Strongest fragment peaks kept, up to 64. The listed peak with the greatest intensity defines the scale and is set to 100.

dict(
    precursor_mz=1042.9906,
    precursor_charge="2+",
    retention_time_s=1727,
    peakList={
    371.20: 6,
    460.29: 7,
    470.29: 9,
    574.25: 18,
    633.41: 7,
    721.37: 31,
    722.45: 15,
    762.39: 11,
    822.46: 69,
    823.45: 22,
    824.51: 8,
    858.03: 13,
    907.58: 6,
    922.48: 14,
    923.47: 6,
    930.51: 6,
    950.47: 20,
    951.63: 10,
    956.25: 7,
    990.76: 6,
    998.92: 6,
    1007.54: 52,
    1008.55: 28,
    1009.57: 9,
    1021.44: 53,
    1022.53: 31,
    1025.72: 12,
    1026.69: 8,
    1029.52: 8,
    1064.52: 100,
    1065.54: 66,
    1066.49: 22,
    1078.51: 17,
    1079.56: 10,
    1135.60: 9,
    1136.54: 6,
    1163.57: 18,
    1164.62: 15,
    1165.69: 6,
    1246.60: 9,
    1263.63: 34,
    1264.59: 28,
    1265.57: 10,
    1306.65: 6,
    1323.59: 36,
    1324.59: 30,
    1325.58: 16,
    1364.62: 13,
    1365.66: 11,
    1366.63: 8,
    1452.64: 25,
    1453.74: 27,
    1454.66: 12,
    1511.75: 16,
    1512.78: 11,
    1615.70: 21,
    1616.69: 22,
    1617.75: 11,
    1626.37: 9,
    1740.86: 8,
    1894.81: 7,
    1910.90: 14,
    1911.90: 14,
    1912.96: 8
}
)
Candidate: GVDVVYEC(cam)VGGQTFNDAVR
Posterior probability: 99%
PTMs: carbamidomethylation on C8; Molecular formula: C89H137N25O31S; Calculated monoisotopic mass: 2083.9633 Da; Error: +1.6 ppm; Intensity explained: 83%; Measured neutral mass: 2083.967 Da; Order not fixed by the main ion series: G1-D3, A17-V18
Matched peaks: {"1064.52": "y10+", "822.46": "y7+", "1065.54": "y10+ isotope", "1021.44": "b9+", "1007.54": "y9+", "1323.59": "y12+", "1263.63": "b12+", "721.37": "y6+", "1022.53": "b9+ isotope", "1324.59": "y12+ isotope", "1008.55": "y9+ isotope", "1264.59": "b12+ isotope", "1453.74": "y13+ isotope", "1452.64": "y13+", "1616.69": "y14+ isotope", "823.45": "y7+ isotope", "1615.70": "y14+", "950.47": "y8+", "1163.57": "y11+", "574.25": "y5+", "1078.51": "b10+", "1511.75": "b14+", "722.45": "y6+ isotope", "1164.62": "y11+ isotope", "1910.90": "b18+", "922.48": "b8+", "858.03": "y15++", "1364.62": "b13+", "762.39": "b7+", "1365.66": "b13+ isotope", "1512.78": "b14+ isotope", "951.63": "y8+ isotope", "1079.56": "b10+ isotope", "470.29": "b5+", "1246.60": "b12-NH3+", "1135.60": "b11+", "1740.86": "b16+", "460.29": "y4+", "633.41": "b6+", "907.58": "y16++", "1136.54": "b11+ isotope", "923.47": "b8+ isotope", "1306.65": "y12-NH3+", "371.20": "b4+"}

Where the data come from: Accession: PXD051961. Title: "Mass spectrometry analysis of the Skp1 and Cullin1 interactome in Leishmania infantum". The biological source of the sample is Leishmania infantum. Conditions of this sample: material: promastigote cells; genotype: parental Cas9 T7 (untagged control); treatment: anti-myc pull-down, no bait (control); extract: anti-myc immunoprecipitate, on-bead tryptic digest. The proteins were cleaved with trypsin. Instrument used: LTQ Orbitrap Velos. Fragmentation used: CID. Fragments were measured at unit resolution, so match them within 0.5 m/z.